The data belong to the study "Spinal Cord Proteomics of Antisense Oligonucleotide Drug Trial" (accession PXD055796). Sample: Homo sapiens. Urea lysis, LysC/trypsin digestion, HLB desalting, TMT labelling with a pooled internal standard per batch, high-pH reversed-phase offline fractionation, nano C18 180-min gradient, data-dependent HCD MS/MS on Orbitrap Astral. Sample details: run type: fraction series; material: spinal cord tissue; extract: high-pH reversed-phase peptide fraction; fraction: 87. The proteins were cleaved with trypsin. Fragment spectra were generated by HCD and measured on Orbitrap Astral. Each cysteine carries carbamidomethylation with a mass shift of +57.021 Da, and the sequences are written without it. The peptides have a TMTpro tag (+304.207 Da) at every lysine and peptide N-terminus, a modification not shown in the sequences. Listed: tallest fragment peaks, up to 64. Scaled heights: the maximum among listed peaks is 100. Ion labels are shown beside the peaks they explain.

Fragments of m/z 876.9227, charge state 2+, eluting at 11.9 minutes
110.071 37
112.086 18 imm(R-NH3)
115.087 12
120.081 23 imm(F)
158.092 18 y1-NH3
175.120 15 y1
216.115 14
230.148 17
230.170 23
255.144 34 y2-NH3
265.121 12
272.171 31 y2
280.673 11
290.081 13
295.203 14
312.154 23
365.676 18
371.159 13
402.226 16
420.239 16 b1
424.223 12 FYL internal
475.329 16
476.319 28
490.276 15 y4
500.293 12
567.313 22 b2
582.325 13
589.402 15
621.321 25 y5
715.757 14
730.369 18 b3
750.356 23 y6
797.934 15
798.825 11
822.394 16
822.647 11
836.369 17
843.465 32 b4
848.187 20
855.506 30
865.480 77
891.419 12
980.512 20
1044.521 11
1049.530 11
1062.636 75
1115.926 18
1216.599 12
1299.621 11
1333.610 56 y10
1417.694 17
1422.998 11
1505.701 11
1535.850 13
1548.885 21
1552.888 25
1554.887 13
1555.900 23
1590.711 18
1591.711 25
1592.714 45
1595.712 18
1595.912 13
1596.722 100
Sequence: DFYLCEMAFPR
Match confidence: almost certain, 99%
Could also be: n/a
Modified residues: only the fixed ones
Precursor mass error: -1.6 ppm
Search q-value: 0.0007
Protein's organism: Homo sapiens
Precursor neutral mass: 1751.831 Da
Order not fixed by the main ion series: A8-F9